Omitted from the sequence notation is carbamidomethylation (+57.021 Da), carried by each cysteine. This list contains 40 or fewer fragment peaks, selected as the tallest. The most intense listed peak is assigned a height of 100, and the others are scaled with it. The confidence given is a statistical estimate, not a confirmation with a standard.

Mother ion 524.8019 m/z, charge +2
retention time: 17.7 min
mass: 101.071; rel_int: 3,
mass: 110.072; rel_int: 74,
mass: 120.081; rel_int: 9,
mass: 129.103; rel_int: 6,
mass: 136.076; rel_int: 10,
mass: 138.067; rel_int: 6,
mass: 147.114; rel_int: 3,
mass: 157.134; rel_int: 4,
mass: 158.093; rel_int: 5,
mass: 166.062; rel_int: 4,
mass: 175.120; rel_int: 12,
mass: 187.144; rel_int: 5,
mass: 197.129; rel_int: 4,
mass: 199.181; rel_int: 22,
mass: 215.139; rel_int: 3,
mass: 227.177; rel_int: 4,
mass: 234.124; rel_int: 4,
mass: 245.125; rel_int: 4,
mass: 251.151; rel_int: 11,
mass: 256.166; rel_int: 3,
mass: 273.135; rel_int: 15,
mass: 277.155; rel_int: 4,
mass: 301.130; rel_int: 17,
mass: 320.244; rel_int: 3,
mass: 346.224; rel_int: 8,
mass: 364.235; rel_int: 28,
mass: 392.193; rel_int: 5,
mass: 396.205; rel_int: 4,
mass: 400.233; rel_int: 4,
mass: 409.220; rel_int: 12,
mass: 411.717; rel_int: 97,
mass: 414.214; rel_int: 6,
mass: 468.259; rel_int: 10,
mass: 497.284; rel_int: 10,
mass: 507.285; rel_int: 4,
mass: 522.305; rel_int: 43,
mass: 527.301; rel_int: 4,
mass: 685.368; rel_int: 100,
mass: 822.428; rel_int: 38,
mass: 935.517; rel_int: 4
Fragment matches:
175.120 y1 +R
409.220 y3 +FS
522.305 y4 +I
685.368 y5 +Y
822.428 y6 +H
411.717 y6++
935.517 y7 +L
468.259 y7++
227.177 b2 +LL
364.235 b3 +H
527.301 b4 +Y
158.093 y1-NH3
245.125 y2-NH3
392.193 y3-NH3
346.224 b3-H2O
199.181 a2
251.151 internal-LH
273.135 internal-HY-CO
277.155 internal-YI
301.130 internal-HY
414.214 internal-LHY
110.072 immonium H
120.081 immonium F
136.076 immonium Y
What it could be:
1) LLHYIFSR (0.99)
Mods: none
Calculated mass: 1047.5866 Da
Precursor error: +2.6 ppm
Share of listed intensity explained: 89%
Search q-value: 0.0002
From protein: Osmiophilic body protein G377 (PF3D7_1250100, Q8I4T3)
Precursor neutral mass: 1047.589 Da
Order not fixed by the main ion series: F6-S7

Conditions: The origin of the sample is Plasmodium falciparum 3D7. Proteins were cut into peptides with trypsin. Mass spectrometer: Q Exactive Plus.